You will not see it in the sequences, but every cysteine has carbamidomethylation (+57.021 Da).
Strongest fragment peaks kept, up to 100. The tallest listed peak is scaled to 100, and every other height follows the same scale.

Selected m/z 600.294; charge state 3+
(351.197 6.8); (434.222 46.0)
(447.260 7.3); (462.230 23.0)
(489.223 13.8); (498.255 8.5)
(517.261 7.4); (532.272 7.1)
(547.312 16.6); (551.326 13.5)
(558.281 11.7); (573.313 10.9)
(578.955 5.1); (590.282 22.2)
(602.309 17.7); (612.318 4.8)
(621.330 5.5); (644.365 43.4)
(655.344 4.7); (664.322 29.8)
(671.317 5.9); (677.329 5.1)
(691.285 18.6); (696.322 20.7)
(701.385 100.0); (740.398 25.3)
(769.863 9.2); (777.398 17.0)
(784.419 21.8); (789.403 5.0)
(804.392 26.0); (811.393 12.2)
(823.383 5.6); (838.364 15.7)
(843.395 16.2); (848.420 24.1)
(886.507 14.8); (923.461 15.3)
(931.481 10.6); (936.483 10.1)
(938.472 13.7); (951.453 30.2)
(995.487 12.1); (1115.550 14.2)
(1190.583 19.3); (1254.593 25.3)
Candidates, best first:
- IFFHGW[Oxidation]FM[Oxidation]GPLTEGK (confidence 90%)
PTMs: oxidation on W6 and oxidation on M8; Calculated mass: 1797.8549 Da; Matched intensity: 63%; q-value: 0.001
Fragment ions:
  351.197 y7++
  434.222 y4+
  489.223 int(FFHG)
  498.255 y9++
  547.312 y5+
  590.282 y10-H2O++
  602.309 b5+
  644.365 y6+
  696.322 y12++
  701.385 y7+
  769.863 y13++
  784.419 y8-CH4SO+
  804.392 b6+
  811.393 y14-CH4SO++
  843.395 y14++
  848.420 y8+
  923.461 a7+
  951.453 b7+
  995.487 y9+
  1190.583 y11-CH4SO+
  1254.593 y11+

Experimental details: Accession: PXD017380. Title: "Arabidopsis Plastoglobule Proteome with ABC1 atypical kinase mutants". The sample was prepared from Arabidopsis thaliana. Sample details: strain: Col-0; time: 2.5 weeks growth; medium: soil, 16 hour photoperiod. Protein digestion was performed with trypsin. Instrument used: Q Exactive.